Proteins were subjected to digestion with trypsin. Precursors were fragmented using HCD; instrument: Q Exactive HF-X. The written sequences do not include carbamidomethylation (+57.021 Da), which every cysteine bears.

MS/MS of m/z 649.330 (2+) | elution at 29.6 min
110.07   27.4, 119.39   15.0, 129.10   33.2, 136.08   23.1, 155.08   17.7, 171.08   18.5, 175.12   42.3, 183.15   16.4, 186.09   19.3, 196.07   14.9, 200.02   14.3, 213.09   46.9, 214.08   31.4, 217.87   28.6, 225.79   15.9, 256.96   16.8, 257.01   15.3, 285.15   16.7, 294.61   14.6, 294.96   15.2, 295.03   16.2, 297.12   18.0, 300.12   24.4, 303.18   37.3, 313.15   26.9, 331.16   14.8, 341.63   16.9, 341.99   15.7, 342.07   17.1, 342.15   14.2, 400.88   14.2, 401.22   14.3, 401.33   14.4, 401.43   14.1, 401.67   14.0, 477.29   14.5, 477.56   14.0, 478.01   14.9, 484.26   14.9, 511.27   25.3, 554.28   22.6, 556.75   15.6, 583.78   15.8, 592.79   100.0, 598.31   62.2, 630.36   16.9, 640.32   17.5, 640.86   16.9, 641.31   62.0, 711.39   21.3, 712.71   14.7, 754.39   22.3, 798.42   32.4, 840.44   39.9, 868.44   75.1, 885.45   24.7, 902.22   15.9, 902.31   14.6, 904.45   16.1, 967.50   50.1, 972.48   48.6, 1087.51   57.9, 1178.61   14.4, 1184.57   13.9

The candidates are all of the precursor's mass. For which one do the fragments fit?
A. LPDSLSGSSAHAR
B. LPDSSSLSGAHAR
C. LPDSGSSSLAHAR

Best fit: B

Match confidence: near certain
Marked peaks:
  175.12 y1+
  511.27 y5+
  598.31 y6+
  711.39 y7+
  798.42 y8+
  885.45 y9+
  972.48 y10+
  1087.51 y11+
  1184.57 y12+
  592.79 y12++
  583.78 y12-H2O++
  183.15 a2+
  640.32 precursor-H2O++
  300.12 internal PDS
  110.07 imm(H)